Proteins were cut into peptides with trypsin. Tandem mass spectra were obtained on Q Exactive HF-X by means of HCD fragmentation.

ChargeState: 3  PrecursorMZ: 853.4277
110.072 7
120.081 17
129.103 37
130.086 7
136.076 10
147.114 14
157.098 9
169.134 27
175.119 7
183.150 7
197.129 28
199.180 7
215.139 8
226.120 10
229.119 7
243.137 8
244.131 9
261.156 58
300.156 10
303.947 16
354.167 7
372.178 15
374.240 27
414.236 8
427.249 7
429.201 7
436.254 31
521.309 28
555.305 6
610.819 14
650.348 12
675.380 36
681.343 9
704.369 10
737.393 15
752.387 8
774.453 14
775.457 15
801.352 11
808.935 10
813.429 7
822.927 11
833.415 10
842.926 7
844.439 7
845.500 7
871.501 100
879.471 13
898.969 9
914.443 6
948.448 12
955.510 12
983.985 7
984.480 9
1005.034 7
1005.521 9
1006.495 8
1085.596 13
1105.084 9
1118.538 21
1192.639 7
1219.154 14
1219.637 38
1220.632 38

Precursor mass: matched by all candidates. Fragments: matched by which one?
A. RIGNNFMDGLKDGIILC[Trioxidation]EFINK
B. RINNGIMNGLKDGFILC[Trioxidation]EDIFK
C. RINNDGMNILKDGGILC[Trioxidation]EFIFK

RIGNNFMDGLKDGIILC[Trioxidation]EFINK, listed as A.

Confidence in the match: 90%
Explained peaks: 147.114 [y1], 261.156 [y2], 374.240 [y3], 521.309 [y4], 650.348 [y5], 801.352 [y6], 914.443 [y7], 555.305 [b5], 833.415 [b7], 948.448 [b8], 1118.538 [b10], 681.343 [b12^2], 822.927 [b15^2], 879.471 [b16^2], 129.103 [y1-H2O], 130.086 [y1-NH3], 244.131 [y2-NH3], 414.236 [internal DGLK], 120.081 [imm F]